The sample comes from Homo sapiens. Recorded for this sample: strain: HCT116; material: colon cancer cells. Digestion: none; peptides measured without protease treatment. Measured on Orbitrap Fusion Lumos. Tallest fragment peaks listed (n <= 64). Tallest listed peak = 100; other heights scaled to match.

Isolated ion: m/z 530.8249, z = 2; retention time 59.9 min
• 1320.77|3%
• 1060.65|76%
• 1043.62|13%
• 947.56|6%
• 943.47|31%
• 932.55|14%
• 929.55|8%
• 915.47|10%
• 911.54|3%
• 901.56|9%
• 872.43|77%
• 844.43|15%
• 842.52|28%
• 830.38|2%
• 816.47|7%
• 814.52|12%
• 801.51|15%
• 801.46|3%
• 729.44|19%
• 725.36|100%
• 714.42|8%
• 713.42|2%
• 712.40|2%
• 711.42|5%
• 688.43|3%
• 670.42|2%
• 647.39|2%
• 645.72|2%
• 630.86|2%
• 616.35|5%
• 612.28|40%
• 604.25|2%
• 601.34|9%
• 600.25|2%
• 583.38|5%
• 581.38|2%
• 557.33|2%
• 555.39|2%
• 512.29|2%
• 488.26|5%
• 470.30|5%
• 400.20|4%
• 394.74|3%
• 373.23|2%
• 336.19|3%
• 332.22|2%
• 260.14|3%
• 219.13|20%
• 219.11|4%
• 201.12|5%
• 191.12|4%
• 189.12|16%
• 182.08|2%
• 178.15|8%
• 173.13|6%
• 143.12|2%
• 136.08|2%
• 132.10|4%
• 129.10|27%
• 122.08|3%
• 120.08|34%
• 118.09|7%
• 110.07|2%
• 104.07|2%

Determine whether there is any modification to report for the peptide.
No modifications to list.

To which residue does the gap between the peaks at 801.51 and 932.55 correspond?
gap=131.04; residue=methionine (M); residue mass=131.04

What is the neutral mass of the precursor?
Mass (neutral) 1059.635 Da, computed as (m/z − 1.00728) × 2.

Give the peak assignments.
132.10 → y1
201.12 → y2-H2O
219.13 → y2
260.14 → b2
332.22 → y3
373.23 → b3
470.30 → int(LDKI)
488.26 → b4
555.39 → y5-H2O
616.35 → b5
670.42 → y6-H2O
688.43 → y6
711.42 → b6-H2O
712.40 → b6-NH3
729.44 → b6
801.51 → y7
814.52 → a7
842.52 → b7
901.56 → a8
911.54 → b8-H2O
929.55 → b8
932.55 → y8
1060.65 → prec

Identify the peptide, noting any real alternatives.
KMLDKIISI - 99%

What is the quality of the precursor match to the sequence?
We calculate m/z 530.8254, so the error is -0.9 ppm.